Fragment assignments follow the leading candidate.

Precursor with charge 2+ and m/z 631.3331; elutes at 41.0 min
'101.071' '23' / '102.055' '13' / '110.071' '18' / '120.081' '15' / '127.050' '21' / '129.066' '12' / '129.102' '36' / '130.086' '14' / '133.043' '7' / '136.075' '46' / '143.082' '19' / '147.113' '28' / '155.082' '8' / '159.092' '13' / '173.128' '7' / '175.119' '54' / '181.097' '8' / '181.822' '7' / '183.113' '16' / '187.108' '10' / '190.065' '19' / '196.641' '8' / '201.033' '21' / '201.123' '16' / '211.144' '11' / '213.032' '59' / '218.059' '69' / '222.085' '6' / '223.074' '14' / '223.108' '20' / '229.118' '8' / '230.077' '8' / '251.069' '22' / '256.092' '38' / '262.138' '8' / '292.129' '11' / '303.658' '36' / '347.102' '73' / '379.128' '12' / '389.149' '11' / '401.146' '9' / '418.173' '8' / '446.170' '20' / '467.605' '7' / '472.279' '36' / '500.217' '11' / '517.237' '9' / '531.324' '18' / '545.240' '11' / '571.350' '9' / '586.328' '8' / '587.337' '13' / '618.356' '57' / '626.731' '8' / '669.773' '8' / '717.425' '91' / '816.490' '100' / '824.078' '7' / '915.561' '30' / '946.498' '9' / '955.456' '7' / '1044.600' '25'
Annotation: {"immonium E": 102.055, "immonium C(cam)": 133.043, "y1": 175.119, "internal VS": 187.108, "a2": 190.065, "internal EV-CO": 201.123, "b2": 218.059, "internal EV": 229.118, "b3": 347.102, "internal C[Carbamidomethyl]EV": 389.149, "a4": 418.173, "b4": 446.170, "y4": 531.324, "b5": 545.240, "y5": 618.356, "y6": 717.425, "y7": 816.490, "y8": 915.561, "y9": 1044.600}
Rank 1: GC[Carbamidomethyl]EVVVSGK[Carboxymethyl]LR
Assignment confidence: 0.70
Competing matches: none of these (0.30)

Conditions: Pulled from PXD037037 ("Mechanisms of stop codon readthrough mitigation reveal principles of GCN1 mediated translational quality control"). Organisms in this study: Caenorhabditis elegans and Homo sapiens. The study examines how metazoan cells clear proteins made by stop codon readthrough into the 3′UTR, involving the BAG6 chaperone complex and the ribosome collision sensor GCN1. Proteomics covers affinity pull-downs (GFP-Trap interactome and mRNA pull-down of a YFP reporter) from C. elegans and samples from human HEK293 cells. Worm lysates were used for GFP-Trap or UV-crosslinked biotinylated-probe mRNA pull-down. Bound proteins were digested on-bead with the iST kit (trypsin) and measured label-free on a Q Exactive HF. Proteolysis: trypsin. Instrument: Q Exactive HF (fragmentation by HCD).